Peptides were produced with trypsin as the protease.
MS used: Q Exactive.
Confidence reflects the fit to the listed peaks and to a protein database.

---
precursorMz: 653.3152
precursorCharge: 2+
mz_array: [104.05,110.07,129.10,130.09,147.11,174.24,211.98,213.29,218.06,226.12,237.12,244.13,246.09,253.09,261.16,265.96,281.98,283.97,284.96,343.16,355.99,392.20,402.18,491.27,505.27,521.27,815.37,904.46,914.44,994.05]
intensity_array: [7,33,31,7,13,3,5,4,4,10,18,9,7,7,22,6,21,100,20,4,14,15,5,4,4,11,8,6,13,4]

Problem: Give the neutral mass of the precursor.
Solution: (m/z − 1.00728) × 2 = 1304.616 Da.

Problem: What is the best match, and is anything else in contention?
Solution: TYHDNLAVMNK
Match probability: 0.99

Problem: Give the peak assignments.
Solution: 110.07: imm H, 129.10: y1-H2O, 261.16: y2, 237.12: a2, 392.20: y3, 147.11: y1, 914.44: b8, 521.27: y9²⁺, 244.13: y2-NH3, 815.37: b7, 104.05: imm M, 253.09: int HD, 246.09: int MN, 130.09: y1-NH3, 904.46: y8, 402.18: b3, 343.16: int DNL, 491.27: y4

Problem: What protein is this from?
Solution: Dihydropteroate synthase (sul, P28822), residues 197 to 207.